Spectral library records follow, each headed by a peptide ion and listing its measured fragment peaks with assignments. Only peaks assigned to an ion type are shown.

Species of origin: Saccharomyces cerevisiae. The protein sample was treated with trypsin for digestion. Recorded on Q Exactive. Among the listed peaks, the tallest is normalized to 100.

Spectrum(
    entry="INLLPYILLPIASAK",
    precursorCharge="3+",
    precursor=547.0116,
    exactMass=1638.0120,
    data=[(136.075, 6, "imm(Y)"), (147.112, 8, "y1"), (183.148, 25, "internal LP-28"), (211.143, 11, "internal LP"), (228.134, 28, "b2"), (261.123, 9, "internal PY"), (282.180, 12, "internal PIA"), (293.682, 6, "y6^2"), (305.181, 11, "y3"), (341.217, 30, "b3"), (374.206, 19, "internal LPY"), (376.217, 29, "y4"), (440.248, 7, "internal PIASA"), (454.302, 21, "b4"), (487.290, 6, "internal LLPY"), (586.354, 100, "y6"), (697.391, 7, "b6-17"), (699.434, 7, "y7"), (714.414, 29, "b6"), (812.520, 12, "y8"), (827.501, 20, "b7")]
)
Certainty: 0.99

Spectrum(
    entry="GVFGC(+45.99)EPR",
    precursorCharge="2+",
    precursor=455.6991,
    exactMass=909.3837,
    data=[(70.065, 7, "imm(P)"), (72.081, 16, "imm(V)"), (120.081, 100, "imm(F)"), (129.102, 59, "a2"), (157.097, 13, "b2"), (175.118, 5, "y1"), (177.102, 5, "internal FG-28"), (205.096, 6, "internal FG"), (255.144, 9, "y2-17"), (272.171, 33, "y2"), (354.092, 2, "internal FGC(+45.99)"), (377.654, 2, "y6^2"), (401.214, 5, "y3"), (550.209, 14, "y4"), (607.230, 45, "y5"), (754.297, 26, "y6")]
)
Certainty: 0.99

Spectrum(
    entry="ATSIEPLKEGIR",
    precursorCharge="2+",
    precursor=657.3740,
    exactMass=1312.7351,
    data=[(145.097, 12, "a2"), (155.082, 7, "b2-18"), (173.092, 8, "b2"), (173.128, 14, "internal SI-28"), (175.119, 9, "y1"), (201.123, 8, "internal SI"), (215.139, 8, "internal IE-28"), (242.113, 25, "b3-18"), (243.134, 4, "internal IE"), (345.219, 10, "y3"), (355.198, 10, "b4-18"), (406.755, 10, "y7^2"), (462.270, 9, "y8-18^2"), (474.266, 11, "y4"), (484.244, 4, "b5-18"), (571.336, 11, "y10^2"), (602.363, 9, "y5"), (715.442, 4, "y6"), (812.496, 100, "y7"), (941.536, 38, "y8"), (1054.636, 3, "y9"), (1141.659, 14, "y10")]
)
Certainty: 0.99

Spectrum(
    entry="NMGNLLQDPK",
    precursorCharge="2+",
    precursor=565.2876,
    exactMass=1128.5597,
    data=[(84.081, 9, "imm(K-17)"), (86.097, 17, "imm(L/I)"), (87.056, 9, "a1"), (88.040, 26, "imm(D)"), (104.053, 17, "imm(M)"), (129.102, 13, "y1-18"), (130.086, 3, "y1-17"), (147.113, 13, "y1"), (172.072, 4, "internal GN"), (218.096, 55, "a2"), (226.155, 9, "y2-18"), (229.064, 8, "b2-17"), (244.165, 100, "y2"), (246.091, 23, "b2"), (285.156, 16, "internal GNL"), (303.113, 7, "b3"), (341.219, 3, "internal NLL"), (357.177, 7, "internal LQD"), (359.192, 9, "y3"), (398.240, 8, "internal GNLL"), (417.154, 3, "b4"), (469.241, 6, "y4-18"), (487.251, 16, "y4"), (600.334, 27, "y5"), (713.414, 12, "y6"), (827.459, 9, "y7"), (867.458, 4, "y8-17"), (884.484, 51, "y8")]
)
Certainty: 0.99